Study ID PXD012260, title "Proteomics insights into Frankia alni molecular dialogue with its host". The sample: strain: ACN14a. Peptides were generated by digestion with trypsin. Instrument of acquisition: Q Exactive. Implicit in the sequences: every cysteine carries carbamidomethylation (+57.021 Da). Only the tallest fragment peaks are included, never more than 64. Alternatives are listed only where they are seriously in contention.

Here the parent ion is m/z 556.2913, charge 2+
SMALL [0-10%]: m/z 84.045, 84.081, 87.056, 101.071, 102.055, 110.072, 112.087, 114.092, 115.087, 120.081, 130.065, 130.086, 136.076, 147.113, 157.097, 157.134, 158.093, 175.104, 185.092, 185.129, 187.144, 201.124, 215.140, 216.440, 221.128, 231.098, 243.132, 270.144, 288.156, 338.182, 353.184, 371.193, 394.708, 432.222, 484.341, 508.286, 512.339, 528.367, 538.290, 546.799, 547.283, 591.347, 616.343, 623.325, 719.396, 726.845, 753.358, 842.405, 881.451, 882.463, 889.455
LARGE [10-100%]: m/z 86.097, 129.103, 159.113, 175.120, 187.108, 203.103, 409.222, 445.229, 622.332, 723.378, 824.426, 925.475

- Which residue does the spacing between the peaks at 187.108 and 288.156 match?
  Gap of 101.048 observed, consistent with residue mass 101.048 for threonine (T).

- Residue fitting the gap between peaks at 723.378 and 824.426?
  Difference 101.048, in line with threonine (T) (residue mass 101.048).

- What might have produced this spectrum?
  SVTTTNVAYR 0.99

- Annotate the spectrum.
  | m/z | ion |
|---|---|
| 87.056 | N immonium |
| 112.087 | R-NH3 immonium |
| 136.076 | Y immonium |
| 158.093 | y(1)-NH3 |
| 159.113 | a(2) |
| 175.120 | y(1) |
| 185.092 | TT-H2O internal |
| 187.108 | b(2) |
| 201.124 | VT internal |
| 203.103 | TT internal |
| 270.144 | b(3)-H2O |
| 288.156 | b(3) |
| 338.182 | y(2) |
| 353.184 | y(6)-H2O++ |
| 371.193 | b(4)-H2O |
| 409.222 | y(3) |
| 508.286 | y(4) |
| 547.283 | precursor-H2O++ |
| 622.332 | y(5) |
| 723.378 | y(6) |
| 824.426 | y(7) |
| 925.475 | y(8) |

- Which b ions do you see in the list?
  b2 and b3.

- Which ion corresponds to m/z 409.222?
  m/z: 409.222 | Ion: y(3) | Description: the last 3 residues (AYR), charge 1+

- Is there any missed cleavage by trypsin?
  Zero missed sites.

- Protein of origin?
  Nucleotide-binding protein (FRAAL0370, Q0RTQ2), residues 15 to 24.